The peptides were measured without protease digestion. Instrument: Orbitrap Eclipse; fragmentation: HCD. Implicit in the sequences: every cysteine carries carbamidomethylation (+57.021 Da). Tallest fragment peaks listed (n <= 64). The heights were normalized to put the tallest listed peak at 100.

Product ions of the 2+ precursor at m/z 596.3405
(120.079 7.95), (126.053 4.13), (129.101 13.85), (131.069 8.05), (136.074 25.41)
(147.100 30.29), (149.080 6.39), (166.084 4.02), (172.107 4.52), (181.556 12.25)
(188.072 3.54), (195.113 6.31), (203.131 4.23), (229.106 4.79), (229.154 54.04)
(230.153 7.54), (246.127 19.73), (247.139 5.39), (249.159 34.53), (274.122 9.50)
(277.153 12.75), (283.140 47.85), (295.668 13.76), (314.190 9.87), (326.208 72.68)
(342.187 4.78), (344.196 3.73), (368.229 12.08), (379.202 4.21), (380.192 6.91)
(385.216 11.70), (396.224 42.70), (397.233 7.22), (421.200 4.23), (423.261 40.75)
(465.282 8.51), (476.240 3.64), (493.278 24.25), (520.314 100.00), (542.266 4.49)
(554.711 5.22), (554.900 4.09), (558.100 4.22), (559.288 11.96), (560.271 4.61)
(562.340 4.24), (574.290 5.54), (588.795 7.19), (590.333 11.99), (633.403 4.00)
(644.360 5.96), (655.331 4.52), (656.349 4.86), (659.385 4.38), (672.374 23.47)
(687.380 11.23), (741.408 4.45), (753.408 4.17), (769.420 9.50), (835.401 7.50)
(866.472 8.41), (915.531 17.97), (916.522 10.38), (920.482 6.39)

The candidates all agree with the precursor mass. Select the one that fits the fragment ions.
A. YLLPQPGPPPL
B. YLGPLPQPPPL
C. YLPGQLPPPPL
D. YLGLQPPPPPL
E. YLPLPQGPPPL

C fits best. Matched b and y ions by option: 7 for A, 7 for B, 11 for C, 9 for D and 7 for E.

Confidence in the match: 99%
Fragment annotation: 520.31 is y5 | 326.21 is y3 | 229.15 is y2 | 283.14 is int PGQ | 396.22 is int LPGQ | 423.26 is y4 | 249.16 is a2 | 136.07 is immonium Y | 493.28 is int PGQLP | 672.37 is b6 | 915.53 is y9 | 277.15 is b2 | 590.33 is int PGQLPP | 559.29 is b5 | 769.42 is b7 | 866.47 is b8 | 195.11 is int PP | 542.27 is b5-NH3 | 633.40 is y6